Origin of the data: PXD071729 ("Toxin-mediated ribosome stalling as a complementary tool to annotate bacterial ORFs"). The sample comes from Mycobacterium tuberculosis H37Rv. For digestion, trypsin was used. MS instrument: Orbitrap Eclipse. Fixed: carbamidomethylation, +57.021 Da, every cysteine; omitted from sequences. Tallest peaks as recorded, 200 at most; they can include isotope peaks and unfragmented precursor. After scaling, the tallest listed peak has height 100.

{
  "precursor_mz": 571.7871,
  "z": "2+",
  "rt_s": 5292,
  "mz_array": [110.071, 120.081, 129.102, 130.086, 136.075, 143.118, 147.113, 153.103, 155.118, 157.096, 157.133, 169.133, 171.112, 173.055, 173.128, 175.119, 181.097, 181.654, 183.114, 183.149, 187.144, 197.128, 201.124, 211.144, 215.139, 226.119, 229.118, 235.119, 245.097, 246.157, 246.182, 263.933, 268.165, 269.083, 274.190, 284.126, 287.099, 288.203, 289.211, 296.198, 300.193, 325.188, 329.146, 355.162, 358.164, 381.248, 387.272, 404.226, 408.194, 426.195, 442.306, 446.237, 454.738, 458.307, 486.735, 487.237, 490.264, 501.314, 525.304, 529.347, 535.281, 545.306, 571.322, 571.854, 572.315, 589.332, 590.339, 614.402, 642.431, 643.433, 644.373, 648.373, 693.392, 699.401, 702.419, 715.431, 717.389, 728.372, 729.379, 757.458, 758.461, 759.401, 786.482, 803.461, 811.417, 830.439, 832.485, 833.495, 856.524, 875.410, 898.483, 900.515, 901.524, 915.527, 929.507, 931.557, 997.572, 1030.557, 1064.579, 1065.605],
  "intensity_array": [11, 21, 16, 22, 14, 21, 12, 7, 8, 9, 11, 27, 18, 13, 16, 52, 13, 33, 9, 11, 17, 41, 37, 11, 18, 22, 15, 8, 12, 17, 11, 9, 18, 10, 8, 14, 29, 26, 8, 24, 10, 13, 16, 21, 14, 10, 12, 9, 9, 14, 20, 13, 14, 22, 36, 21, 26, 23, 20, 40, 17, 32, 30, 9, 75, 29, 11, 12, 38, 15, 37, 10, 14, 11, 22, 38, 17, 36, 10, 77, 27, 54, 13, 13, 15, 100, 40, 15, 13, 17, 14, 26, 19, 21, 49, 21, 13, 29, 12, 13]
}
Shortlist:
1. GLPM[Oxidation]SFTFAR (confidence 90%)
Mass error: +0.6 ppm; Backbone bonds with an ion: 5 of 9; Protein: Cyclopropane mycolic acid synthase 1 (cmaA1, P9WPB7); Position in protein: 181-190; Measured neutral mass: 1141.560 Da
Fragment assignments: Imm-F (120.081), a2 (143.118), b2-18 (153.103), b2 (171.112), y1 (175.119), y2 (246.157), b3 (268.165), y8-64^2+ (454.738), y8^2+ (486.735), y8^2+ 13C (487.237), y6 (728.372), y6 13C (729.379), y7 (875.410)
Another precursor seems to contribute: DGNVDLAALVR [z=2] - b2 (173.055), y2 (274.190), b3 (287.099), y3 (387.272), y4 (458.307), y5 (529.347), y6 (642.431), y7 (757.458), y8 (856.524)